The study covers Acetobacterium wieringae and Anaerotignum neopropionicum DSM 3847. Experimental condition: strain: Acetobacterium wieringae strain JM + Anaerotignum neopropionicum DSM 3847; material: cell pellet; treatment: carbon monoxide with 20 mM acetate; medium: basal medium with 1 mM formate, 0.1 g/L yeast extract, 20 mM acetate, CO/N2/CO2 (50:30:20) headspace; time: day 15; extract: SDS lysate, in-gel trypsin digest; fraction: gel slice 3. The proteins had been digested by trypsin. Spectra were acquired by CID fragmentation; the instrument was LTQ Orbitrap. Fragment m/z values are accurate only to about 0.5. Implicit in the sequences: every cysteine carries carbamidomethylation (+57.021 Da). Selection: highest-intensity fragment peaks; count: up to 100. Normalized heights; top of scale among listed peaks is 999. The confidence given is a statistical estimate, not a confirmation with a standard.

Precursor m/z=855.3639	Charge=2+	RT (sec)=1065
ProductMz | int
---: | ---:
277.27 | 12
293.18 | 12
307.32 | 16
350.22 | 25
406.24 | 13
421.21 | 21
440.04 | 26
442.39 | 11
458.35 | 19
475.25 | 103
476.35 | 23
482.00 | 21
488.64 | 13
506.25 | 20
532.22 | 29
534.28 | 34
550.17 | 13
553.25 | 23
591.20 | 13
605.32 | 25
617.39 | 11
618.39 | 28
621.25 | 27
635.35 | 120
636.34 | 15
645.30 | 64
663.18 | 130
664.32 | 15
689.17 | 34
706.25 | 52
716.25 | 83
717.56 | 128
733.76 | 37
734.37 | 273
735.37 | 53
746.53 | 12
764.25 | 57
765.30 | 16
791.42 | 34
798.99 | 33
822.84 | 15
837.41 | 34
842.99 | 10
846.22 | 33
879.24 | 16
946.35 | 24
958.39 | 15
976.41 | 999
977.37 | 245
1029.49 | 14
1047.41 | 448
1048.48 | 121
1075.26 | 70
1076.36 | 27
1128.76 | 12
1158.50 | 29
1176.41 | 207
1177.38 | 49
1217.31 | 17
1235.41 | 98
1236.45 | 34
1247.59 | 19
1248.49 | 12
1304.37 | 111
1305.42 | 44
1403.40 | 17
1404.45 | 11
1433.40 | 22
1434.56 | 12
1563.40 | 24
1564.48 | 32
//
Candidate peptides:
1. IYEGAEAPDECPACK (confidence 99%)
Elemental formula: C71H108N18O27S2
Theoretical neutral mass: 1708.7073 Da
Mass error: +3.5 ppm
Backbone bonds with an ion: 11 of 14
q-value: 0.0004
Species: Acetobacterium wieringae
Specificity: one end was not made by the enzyme
Peak identities:
y8: 976.41
y9: 1047.41
b7: 734.37
y8+i: 977.37
y10: 1176.41
b6: 663.18
y13^2: 717.56
y9+i: 1048.48
y5 or a6: 635.35
y12: 1304.37
y4: 475.25
b11: 1235.41
b7-18: 716.25
b10: 1075.26
b6-18: 645.30
y6: 764.25
b7+i: 735.37
a7: 706.25
y10+i: 1177.38
y12+i: 1305.42
b11+i: 1236.45
b5: 534.28
y14^2: 798.99
y10-18: 1158.50
b10+i: 1076.36
y7^2: 440.04
b14: 1563.40
b9: 946.35
y4+i: 476.35
y13: 1433.40
y6+i: 765.30
b6+i: 664.32
y13+i: 1434.56